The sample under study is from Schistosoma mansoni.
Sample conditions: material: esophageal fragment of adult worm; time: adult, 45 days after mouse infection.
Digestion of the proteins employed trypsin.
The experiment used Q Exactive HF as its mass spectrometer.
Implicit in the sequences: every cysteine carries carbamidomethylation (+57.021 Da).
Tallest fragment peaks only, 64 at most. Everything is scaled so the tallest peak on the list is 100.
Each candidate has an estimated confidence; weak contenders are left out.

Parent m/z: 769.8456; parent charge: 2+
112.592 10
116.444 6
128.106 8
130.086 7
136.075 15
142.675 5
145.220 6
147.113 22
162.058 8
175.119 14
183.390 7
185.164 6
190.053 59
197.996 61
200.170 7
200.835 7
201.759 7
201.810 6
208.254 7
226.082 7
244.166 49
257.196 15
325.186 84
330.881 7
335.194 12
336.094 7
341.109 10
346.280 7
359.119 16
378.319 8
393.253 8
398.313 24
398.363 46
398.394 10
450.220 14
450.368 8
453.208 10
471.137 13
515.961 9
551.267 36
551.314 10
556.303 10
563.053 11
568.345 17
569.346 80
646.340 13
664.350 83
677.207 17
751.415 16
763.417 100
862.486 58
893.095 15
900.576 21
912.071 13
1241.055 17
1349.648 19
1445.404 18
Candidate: (ac)-M(ox)ENDEVVLTDSTK [near certain]
Mods: acetylation on the N-terminus and oxidation on M1
Formula: C62H103N15O28S
Monoisotopic mass: 1537.6818 Da
Matched intensity: 40%
Bonds covered: 8 of 12
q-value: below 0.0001
Species: Schistosoma mansoni
Precursor neutral mass: 1537.677 Da
Residues the ladder does not order: E2-E5, S11-T12
Matched peaks: 763.417 is y7 | 664.350 is y6 | 190.053 is b1 | 862.486 is y8 | 551.267 is y5 | 147.113 is y1 | 1349.648 is y12 | 677.207 is b5 | 359.119 is int(END) | 450.220 is y4 | 646.340 is y6-H2O | 335.194 is y3 | 341.109 is int(END-H2O) | 162.058 is a1 | 130.086 is y1-NH3